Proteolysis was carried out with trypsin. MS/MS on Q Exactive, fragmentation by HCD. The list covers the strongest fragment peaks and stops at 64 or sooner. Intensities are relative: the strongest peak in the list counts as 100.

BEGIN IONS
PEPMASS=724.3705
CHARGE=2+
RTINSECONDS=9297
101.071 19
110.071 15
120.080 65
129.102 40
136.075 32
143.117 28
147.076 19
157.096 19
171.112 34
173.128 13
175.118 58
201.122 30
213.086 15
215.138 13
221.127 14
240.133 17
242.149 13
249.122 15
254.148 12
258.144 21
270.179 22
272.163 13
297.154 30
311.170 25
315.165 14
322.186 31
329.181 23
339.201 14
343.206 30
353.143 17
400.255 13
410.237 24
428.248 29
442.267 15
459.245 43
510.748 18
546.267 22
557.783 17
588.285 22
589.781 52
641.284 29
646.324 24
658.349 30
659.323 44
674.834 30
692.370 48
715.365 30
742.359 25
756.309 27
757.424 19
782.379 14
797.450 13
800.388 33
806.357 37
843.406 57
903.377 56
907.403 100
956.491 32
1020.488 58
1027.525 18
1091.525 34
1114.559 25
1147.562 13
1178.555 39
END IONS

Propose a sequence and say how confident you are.
1. VGLSALTM[+15.9949]AEHFR | 99%

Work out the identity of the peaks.
110.07 = immonium H; 120.08 = immonium F; 129.10 = a2+; 143.12 = GL-CO internal; 157.10 = b2+; 171.11 = GL internal; 173.13 = LS-CO internal; 175.12 = y1+; 201.12 = LS internal; 215.14 = LT internal; 240.13 = GLS-H2O internal; 258.14 = GLS internal; 270.18 = b3+; 322.19 = y2+; 329.18 = GLSA internal; 339.20 = b4-H2O+; 400.26 = a5+; 410.24 = b5-H2O+; 428.25 = b5+; 459.25 = y3+; 510.75 = y8++; 546.27 = y9++; 557.78 = y10-CH4SO++; 588.29 = y4+; 589.78 = y10++; 646.32 = y11++; 659.32 = y5+; 674.83 = y12++; 692.37 = p-CH4SO++; 715.37 = p-H2O++; 742.36 = y6-CH4SO+; 806.36 = y6+; 843.41 = y7-CH4SO+; 907.40 = y7+; 956.49 = y8-CH4SO+; 1020.49 = y8+; 1027.53 = y9-CH4SO+; 1091.53 = y9+; 1114.56 = y10-CH4SO+; 1178.56 = y10+

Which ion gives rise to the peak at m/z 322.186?
Ion y2+ is the peak at m/z 322.186: the last 2 residues (FR), charge 1+.